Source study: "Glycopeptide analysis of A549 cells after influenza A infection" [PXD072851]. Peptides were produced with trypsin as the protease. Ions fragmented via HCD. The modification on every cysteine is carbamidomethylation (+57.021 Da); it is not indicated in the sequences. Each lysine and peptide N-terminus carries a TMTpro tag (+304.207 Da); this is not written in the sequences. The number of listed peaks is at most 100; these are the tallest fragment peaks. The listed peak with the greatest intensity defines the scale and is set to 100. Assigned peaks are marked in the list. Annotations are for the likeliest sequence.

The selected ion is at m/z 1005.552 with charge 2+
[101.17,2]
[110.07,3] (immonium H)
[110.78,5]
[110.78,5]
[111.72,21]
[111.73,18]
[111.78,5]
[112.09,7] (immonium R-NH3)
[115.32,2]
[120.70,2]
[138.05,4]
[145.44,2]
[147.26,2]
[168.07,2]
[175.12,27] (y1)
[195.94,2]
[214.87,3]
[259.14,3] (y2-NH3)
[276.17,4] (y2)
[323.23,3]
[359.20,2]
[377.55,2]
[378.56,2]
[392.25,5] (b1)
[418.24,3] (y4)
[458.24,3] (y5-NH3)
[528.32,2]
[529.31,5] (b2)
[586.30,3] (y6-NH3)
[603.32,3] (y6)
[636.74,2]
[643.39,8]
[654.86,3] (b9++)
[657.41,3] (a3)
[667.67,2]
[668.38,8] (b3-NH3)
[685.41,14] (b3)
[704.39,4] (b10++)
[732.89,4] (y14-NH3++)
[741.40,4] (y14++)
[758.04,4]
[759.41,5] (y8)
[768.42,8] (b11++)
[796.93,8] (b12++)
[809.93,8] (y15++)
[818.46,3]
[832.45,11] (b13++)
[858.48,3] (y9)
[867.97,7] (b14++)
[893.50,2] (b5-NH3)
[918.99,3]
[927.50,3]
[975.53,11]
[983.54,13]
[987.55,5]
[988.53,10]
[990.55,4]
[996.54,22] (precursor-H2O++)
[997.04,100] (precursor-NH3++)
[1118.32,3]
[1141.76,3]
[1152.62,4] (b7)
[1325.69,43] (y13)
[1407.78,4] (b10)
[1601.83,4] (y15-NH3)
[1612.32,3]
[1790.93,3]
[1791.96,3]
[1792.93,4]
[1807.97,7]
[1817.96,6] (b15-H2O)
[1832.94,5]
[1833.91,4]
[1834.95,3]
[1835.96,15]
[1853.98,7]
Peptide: SHRPQQNVGVQGAATR 0.99
Modifications: only the fixed ones
Molecular formula: C77[13C]7H141N29[15N]2O26
Cleavages seen: 12 of 15
Neutral mass: 2009.089 Da